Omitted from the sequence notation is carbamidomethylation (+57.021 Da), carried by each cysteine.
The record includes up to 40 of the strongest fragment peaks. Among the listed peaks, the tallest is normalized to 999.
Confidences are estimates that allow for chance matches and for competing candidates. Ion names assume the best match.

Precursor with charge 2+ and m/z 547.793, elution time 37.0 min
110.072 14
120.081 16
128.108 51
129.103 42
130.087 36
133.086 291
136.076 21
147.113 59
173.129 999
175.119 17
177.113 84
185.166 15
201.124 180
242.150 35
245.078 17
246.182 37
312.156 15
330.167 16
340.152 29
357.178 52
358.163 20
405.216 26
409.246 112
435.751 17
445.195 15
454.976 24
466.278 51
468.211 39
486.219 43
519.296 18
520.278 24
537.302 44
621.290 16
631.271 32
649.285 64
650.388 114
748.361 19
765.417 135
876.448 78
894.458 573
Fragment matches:
mz,ion
147.11,y1+ +K
246.18,y2+ +V
409.25,y3+ +Y
537.30,y4+ +Q
650.39,y5+ +L
765.42,y6+ +D
894.46,y7+ +E
201.12,b2+ +SI
330.17,b3+ +E
445.20,b4+ +D
129.10,y1-H2O+
130.09,y1-NH3+
519.30,y4-H2O+
520.28,y4-NH3+
876.45,y7-H2O+
312.16,b3-H2O+
173.13,a2+
242.15,internal LQ
245.08,internal ED
340.15,internal IED-H2O
357.18,internal DLQ
358.16,internal IED
405.22,internal LQY
486.22,internal EDLQ
136.08,imm(Y)
Proposed peptides: {"SIEDLQYVK": "99%"}
Calculated monoisotopic mass: 1093.5655 Da
Bond coverage: 7 of 8
Protein: Coiled-coil domain-containing protein 83 (CCDC83, Q8IWF9)
Measured neutral mass: 1093.571 Da
Residues whose order the peaks leave open: S1-I2

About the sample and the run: Sample origin: Homo sapiens. Fragmentation mode: HCD.